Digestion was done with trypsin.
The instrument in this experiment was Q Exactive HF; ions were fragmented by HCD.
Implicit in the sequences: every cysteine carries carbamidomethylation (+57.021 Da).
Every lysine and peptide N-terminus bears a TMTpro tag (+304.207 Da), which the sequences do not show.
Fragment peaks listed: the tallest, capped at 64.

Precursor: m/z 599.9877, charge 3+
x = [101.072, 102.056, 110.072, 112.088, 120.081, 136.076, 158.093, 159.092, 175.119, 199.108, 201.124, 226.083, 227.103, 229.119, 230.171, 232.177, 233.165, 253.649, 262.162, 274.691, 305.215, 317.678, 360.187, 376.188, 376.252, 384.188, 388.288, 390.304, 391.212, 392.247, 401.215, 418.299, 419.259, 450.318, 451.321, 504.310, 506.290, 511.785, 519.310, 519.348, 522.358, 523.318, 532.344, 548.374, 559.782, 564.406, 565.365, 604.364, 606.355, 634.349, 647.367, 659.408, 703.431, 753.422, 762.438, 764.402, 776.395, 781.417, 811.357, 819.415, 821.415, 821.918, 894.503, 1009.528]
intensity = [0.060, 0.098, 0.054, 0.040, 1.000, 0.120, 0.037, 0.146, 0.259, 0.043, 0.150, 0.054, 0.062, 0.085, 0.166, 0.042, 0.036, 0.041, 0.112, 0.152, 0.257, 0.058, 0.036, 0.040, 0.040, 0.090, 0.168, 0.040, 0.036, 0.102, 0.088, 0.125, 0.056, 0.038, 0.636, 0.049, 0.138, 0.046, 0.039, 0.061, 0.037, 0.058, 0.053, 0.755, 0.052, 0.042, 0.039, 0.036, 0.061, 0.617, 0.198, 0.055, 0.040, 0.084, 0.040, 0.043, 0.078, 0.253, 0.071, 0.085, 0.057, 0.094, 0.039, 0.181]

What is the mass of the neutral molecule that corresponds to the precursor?
With 1.00728 as the proton mass, (m/z − 1.00728) × 3 = 1796.941 Da.

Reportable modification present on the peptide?
None to report.

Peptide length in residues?
12 residues.

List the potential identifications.
IFDRADEFVPER [very strong, 99%]

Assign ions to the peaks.
- 120.081: F immonium
- 175.119: y(1)
- 305.215: intact tag
- 418.299: b(1)
- 102.056: E immonium
- 384.188: y(3)-NH3
- 401.215: y(3)
- 776.395: y(6)
- 559.782: y(9)^2
- 511.785: b(6)^2
- 376.188: int EFV
- 390.304: a(1)
- 112.088: R-NH3 immonium
- 565.365: b(2)
- 158.093: y(1)-NH3
Looks chimeric with: SNQFIDLEPK [z=3] - y(1) 451.321, b(2) 506.290, y(2) 548.374, b(3) 634.349, b(4) 781.417, b(5) 894.503, b(6) 1009.528